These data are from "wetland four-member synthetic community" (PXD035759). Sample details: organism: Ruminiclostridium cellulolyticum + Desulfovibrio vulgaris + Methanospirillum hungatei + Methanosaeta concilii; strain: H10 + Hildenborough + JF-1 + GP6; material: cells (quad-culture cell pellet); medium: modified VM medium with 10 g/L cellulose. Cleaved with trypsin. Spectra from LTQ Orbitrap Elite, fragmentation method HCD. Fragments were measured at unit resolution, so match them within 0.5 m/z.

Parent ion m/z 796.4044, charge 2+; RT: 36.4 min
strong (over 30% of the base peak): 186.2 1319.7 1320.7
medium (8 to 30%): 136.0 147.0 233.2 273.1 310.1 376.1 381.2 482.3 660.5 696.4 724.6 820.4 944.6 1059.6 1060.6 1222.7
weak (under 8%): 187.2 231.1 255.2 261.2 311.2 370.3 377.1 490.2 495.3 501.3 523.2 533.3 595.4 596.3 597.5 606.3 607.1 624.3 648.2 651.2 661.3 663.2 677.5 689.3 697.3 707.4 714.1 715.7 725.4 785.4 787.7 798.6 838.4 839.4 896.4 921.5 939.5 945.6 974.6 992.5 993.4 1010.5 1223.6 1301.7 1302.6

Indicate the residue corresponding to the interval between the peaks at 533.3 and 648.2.
The step is 114.9; aspartate (D) has residue mass 115.0 and matches it.

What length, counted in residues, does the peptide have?
Length: 14 residues.

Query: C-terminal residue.
Residue: lysine (K).

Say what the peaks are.
147.0 (y1 +K); 310.1 (y2 +Y); 381.2 (y3 +A); 482.3 (y4 +T); 595.4 (y5 +L); 696.4 (y6 +T); 944.6 (y8 +FT); 1059.6 (y9 +D); 1222.7 (y10 +Y); 1319.7 (y11 +P); 660.5 (y11^2+); 724.6 (y12^2+ +K); 273.1 (b3 +SGK); 370.3 (b4 +P); 533.3 (b5 +Y); 648.2 (b6 +D); 896.4 (b8 +FT); 1301.7 (y11-H2O); 255.2 (b3-H2O); 136.0 (imm Y); 596.3 (y5 isotope); 697.3 (y6 isotope); 945.6 (y8 isotope); 1060.6 (y9 isotope); 1223.6 (y10 isotope); 1320.7 (y11 isotope)

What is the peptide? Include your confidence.
#1 SGKPYDFTTLTAYK (99%)

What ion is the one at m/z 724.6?
That peak, m/z 724.6, is y12^2+: the last 12 residues (KPYDFTTLTAYK), charge 2+.

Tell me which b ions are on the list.
b3, b4, b5, b6 and b8.